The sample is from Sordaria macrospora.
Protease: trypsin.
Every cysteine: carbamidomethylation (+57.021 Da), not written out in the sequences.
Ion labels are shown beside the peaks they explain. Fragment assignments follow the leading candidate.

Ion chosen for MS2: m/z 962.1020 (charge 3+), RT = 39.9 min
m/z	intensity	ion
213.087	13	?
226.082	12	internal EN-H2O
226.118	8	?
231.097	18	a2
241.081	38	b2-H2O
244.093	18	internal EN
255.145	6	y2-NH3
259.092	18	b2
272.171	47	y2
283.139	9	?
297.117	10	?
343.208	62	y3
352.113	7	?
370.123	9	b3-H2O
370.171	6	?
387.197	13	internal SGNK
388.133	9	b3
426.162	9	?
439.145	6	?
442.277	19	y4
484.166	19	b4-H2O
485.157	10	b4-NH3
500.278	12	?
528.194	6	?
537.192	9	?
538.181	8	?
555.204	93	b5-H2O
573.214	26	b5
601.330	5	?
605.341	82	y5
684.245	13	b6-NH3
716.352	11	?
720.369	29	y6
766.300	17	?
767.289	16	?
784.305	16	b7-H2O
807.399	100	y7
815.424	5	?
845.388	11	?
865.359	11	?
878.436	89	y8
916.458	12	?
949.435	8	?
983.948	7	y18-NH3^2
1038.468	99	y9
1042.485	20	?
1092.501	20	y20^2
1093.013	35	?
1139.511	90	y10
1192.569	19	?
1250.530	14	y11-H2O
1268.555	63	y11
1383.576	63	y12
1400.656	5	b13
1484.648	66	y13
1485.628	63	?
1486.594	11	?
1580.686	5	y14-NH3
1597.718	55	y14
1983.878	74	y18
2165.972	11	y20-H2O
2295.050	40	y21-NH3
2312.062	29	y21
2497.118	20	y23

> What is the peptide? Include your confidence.
EEENAQTVSGNKLTDETCASDYVAPR (0.99)

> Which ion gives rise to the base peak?
The peak at m/z 807.399 is y7: the last 7 residues (SDYVAPR), charge 1+.

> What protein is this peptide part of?
Pyrroloquinoline quinone-dependent pyranose dehydrogenase beta-propeller domain-containing protein (SMACR_09305, A0A8S8ZWW0), residues 303 to 328.

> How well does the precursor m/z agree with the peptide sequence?
The theoretical m/z is 962.1016, which gives an error of +0.5 ppm.